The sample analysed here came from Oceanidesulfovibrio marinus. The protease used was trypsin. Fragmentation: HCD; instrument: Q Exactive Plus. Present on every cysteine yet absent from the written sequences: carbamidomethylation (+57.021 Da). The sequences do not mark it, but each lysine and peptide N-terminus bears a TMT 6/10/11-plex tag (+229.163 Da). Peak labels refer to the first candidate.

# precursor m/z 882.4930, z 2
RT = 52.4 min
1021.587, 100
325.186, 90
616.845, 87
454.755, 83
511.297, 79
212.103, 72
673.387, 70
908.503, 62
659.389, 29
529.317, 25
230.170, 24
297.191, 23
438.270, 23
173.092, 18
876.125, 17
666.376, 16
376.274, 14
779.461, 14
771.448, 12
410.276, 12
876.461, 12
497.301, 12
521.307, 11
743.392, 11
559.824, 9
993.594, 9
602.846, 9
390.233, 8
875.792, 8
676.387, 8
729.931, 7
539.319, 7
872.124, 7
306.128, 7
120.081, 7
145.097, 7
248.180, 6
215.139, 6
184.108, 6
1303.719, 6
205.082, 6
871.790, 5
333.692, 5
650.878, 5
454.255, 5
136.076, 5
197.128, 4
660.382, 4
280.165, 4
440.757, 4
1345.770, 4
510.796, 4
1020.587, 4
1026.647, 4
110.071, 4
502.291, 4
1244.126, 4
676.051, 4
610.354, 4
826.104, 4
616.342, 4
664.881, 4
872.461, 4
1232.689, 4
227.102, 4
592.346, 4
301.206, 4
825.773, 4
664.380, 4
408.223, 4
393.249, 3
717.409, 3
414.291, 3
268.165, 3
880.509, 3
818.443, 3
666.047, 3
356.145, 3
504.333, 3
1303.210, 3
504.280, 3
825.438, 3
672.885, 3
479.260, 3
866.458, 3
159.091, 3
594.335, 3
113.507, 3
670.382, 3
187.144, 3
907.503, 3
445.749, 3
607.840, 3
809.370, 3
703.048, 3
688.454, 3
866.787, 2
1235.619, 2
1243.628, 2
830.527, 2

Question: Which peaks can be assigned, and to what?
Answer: 205.08 (y2+ +AD), 306.13 (y3+ +T), 743.39 (y7+), 301.21 (b1+ +A), 414.29 (b2+ +L), 529.32 (b3+ +D), 666.38 (b4+ +H), 779.46 (b5+ +L), 908.50 (b6+ +E), 1021.59 (b7+ +I), 511.30 (b7++), 559.82 (b8++ +P), 1232.69 (b9+ +N), 616.85 (b9++), 1345.77 (b10+ +I), 673.39 (b10++), 729.93 (b11++ +I), 502.29 (b7-H2O++), 607.84 (b9-H2O++), 664.38 (b10-H2O++), 771.45 (b12-H2O++), 880.51 (a6+), 993.59 (a7+), 145.10 (int. TA-CO), 173.09 (int. TA), 184.11 (int. PN-CO), 187.14 (int. IT-CO), 197.13 (int. IT-H2O), 212.10 (int. PN), 215.14 (int. IT), 325.19 (int. IPN), 438.27 (int. IPNI), 479.26 (int. LDHL), 539.32 (int. PNIIT), 610.35 (int. PNIITA), 110.07 (immonium H), 230.17 (cleaved tag), 664.88 (b10-H2O++ M+1)

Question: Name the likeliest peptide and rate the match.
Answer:
#1 ALDHLEIPNIITAD 99%

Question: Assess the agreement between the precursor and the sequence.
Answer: The theoretical m/z is 882.4907, which gives an error of +2.6 ppm.

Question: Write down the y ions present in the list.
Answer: y2, y3 and y7.

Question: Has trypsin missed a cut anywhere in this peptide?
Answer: No.

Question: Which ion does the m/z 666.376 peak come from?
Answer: Peak at m/z 666.376, assigned b4+: the first 4 residues (ALDH), charge 1+.